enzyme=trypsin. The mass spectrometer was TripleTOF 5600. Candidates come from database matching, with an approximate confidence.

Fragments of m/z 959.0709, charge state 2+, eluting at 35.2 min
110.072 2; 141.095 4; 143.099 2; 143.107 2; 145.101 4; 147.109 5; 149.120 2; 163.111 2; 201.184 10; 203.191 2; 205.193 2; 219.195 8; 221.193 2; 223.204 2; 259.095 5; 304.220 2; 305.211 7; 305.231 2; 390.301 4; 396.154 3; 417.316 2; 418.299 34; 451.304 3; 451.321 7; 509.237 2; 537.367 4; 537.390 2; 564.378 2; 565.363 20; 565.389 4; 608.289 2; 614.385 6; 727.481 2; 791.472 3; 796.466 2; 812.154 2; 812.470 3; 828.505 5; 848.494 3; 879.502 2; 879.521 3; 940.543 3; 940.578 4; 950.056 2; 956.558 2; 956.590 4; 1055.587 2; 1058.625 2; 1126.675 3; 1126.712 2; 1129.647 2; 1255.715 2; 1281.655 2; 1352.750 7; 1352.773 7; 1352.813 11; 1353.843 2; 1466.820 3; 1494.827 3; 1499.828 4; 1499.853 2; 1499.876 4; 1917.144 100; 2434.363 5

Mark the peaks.
305.211 is cleaved tag, 390.301 is a1, 418.299 is b1, 451.321 is y1, 537.367 is a2, 565.363 is b2, 614.385 is y2, 791.472 is b4, 828.505 is y4, 848.494 is b5, 950.056 is precursor-H2O²⁺, 956.558 is y6, 1126.675 is y8, 1255.715 is y9, 1352.773 is y10, 1466.820 is b11, 1499.853 is y11, 1917.144 is precursor

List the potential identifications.
(+304.21)-IFPEGLGATIYK(+304.21)
How sure: 99%

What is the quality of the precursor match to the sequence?
m/z calculated: 959.0689. Resulting error: +2.1 ppm.